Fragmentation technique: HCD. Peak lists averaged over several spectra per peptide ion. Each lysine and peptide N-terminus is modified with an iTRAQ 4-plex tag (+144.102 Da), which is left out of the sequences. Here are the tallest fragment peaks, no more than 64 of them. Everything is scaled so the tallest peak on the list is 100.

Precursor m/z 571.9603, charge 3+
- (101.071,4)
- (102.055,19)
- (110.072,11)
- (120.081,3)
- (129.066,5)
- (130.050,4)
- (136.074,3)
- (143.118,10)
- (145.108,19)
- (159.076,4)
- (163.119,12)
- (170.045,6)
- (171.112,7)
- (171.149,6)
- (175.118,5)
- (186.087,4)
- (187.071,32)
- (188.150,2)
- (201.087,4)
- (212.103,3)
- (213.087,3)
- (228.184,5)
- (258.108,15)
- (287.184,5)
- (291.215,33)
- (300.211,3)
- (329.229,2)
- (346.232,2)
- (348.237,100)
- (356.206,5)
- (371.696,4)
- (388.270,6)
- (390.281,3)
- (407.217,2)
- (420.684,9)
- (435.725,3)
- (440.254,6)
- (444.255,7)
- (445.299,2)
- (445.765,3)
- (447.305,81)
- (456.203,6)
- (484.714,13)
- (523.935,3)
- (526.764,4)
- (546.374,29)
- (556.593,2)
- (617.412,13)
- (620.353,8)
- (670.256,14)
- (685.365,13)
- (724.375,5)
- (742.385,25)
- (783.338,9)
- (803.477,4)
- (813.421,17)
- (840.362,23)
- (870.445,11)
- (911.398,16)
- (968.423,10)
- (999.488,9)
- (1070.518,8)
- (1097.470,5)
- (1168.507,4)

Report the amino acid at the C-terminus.
Lysine, written K.

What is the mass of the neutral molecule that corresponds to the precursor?
From (m/z − 1.00728) × 3 we get 1712.859 Da.

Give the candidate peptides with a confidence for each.
#1 AAS[Phospho]TDLGAGEAVVGK, probability 85%
#2 AAST[Phospho]DLGAGEAVVGK, probability 10%

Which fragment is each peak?
int GA-CO at 101.071 | imm(E) at 102.055 | int GA at 129.066 | int LG-CO at 143.118 | intact tag at 145.108 | int GE-CO at 159.076 | int LG at 171.112 | int GAG at 186.087 | int GE at 187.071 | a1 at 188.150 | int EA at 201.087 | int AGE at 258.108 | b2 at 287.184 | y1 at 291.215 | y2 at 348.237 | b3-H3PO4 at 356.206 | y3 at 447.305 | y4 at 546.374 | y5 at 617.412 | b5 at 670.256 | b6-H3PO4 at 685.365 | b7-H3PO4 at 742.385 | b6 at 783.338 | y7 at 803.477 | b8-H3PO4 at 813.421 | b7 at 840.362 | b9-H3PO4 at 870.445 | b8 at 911.398 | b9 at 968.423 | b10-H3PO4 at 999.488 | b11-H3PO4 at 1070.518 | b10 at 1097.470 | b11 at 1168.507